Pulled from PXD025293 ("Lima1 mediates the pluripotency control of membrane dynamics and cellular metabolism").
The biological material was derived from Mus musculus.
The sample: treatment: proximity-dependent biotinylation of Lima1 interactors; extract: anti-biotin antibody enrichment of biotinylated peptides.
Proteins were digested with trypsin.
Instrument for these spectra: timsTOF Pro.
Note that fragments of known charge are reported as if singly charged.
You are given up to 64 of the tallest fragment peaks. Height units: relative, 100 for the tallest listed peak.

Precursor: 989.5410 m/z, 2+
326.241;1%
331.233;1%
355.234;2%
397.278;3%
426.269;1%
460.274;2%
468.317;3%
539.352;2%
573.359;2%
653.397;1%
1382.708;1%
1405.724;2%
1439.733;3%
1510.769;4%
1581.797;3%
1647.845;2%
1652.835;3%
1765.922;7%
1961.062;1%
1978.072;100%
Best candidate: IVLAAAGGVC[Carbamidomethyl]HNELLELAK (99%)
Modifications: carbamidomethylation on C10
Elemental formula: C87H148N24O26S
Explained intensity: 98%
Bonds covered: 10 of 18
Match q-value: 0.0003
From protein: Mitochondrial-processing peptidase subunit beta (Pmpcb, Q9CXT8)
Organism: Mus musculus
Order not fixed by the main ion series: I1-V2, V9-L14, L17-K19
Matched peaks:
326.241  b3
331.233  y3
355.234  internal VLAA
397.278  b4
460.274  y4
468.317  b5
539.352  b6
573.359  y5
653.397  b8
1382.708  y12
1405.724  b14
1439.733  y13
1510.769  y14
1581.797  y15
1647.845  b16
1652.835  y16
1765.922  y17
1978.072  precursor